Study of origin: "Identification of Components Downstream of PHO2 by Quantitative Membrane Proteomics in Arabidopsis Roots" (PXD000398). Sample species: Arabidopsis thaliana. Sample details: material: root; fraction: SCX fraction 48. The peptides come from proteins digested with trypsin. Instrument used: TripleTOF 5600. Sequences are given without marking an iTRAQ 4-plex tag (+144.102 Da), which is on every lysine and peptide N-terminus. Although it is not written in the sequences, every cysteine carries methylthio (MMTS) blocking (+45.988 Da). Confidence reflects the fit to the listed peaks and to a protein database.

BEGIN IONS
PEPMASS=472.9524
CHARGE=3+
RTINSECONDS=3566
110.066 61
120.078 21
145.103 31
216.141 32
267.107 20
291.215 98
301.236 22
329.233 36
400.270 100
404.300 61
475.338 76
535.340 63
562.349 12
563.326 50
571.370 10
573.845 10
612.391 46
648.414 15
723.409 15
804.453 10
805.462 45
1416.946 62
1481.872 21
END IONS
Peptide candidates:
* ALAYLEHALK (very high)
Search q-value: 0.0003
Neutral mass: 1415.835 Da
Order not shown by the fragments: A1-L2, L5-E6
Fragment ions: b3 400.270; y1 291.215; y3 475.338; a4 535.340; y2 404.300; b4 563.326; y4 612.391; b6 805.462; b2 329.233; a2 301.236